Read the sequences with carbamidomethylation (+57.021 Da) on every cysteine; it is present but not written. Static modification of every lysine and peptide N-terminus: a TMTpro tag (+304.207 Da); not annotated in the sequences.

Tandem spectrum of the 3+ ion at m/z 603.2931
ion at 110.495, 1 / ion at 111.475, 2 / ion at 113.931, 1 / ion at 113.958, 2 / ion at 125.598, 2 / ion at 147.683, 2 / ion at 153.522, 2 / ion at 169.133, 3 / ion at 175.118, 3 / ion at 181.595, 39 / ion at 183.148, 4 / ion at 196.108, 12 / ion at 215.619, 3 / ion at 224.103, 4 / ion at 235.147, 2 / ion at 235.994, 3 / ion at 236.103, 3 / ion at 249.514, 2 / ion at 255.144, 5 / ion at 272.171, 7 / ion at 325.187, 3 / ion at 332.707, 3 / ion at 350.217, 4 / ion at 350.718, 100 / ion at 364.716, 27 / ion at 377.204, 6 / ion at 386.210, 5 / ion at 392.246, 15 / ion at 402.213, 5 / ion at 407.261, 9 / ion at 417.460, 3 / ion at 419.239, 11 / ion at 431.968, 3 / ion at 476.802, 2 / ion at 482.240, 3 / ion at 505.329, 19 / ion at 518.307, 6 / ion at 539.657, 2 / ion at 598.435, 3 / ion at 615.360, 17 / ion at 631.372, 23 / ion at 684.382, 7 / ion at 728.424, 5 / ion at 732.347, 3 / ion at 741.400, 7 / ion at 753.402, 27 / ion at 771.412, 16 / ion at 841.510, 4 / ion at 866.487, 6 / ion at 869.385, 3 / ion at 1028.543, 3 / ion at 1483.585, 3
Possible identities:
1) SLVS(+79.97)MFCGRNPR | secure
Modified residues: phosphorylation on S4; Monoisotopic mass: 1806.8595 Da; Precursor error: -1.1 ppm; Bond coverage: 5 of 11; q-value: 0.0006; Protein match: Uncharacterized protein (4930522N08Rik, Q9D526); Taxon: Mus musculus
Labelled peaks:
505.329: b2
392.246: b1
272.171: y2
255.144: y2-NH3
386.210: y3
175.118: y1

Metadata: Sample from Mus musculus. Sample conditions: strain: Collaborative Cross strains (mixed in multiplex); material: heart; treatment: fasted 6 hours; extract: Fe-NTA phosphopeptide enrichment; multiplexed samples: male and female mice of 58 Collaborative Cross strains plus pooled reference. Digestion: trypsin. Ion dissociation was performed by HCD.